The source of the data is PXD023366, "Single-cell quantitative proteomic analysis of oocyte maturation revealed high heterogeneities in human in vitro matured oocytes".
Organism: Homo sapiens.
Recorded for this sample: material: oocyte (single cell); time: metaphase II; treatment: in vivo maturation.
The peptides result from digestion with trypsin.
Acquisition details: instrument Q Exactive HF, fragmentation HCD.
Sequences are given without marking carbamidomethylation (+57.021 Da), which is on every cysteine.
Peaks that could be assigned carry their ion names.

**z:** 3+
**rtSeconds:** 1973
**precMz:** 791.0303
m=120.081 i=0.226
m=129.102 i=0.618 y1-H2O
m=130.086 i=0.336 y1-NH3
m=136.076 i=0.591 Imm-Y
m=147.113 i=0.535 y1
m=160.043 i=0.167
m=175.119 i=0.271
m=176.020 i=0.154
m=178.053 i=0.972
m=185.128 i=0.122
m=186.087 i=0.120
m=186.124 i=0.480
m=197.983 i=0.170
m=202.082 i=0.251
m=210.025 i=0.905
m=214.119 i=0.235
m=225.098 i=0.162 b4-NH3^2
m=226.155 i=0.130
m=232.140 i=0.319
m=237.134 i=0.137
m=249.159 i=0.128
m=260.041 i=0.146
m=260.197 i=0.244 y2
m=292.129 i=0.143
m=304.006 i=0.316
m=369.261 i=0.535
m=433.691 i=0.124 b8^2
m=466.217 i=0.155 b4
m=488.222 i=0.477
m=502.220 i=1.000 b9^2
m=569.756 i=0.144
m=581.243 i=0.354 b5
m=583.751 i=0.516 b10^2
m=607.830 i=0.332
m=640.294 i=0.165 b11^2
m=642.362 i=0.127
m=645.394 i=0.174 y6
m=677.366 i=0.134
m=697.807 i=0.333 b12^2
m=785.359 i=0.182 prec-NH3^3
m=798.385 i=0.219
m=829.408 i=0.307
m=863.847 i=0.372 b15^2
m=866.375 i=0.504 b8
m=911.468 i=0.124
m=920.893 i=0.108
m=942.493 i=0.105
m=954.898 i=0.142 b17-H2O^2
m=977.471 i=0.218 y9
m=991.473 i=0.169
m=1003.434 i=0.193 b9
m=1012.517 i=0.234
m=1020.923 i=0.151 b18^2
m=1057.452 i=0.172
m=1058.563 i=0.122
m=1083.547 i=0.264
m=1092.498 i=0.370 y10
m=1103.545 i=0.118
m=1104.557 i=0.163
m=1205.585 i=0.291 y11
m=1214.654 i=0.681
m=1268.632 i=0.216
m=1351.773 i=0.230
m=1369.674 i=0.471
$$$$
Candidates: {"RGHDDLGDHYLDCGDLSNALK": 0.99}
Calculated mass: 2370.0659 Da; Backbone bonds with an ion: 11 of 20; Organism: Homo sapiens; Measured neutral mass: 2370.069 Da; Stretches of unproven order: R1-D4, L6-D8, C13-D15, L16-N18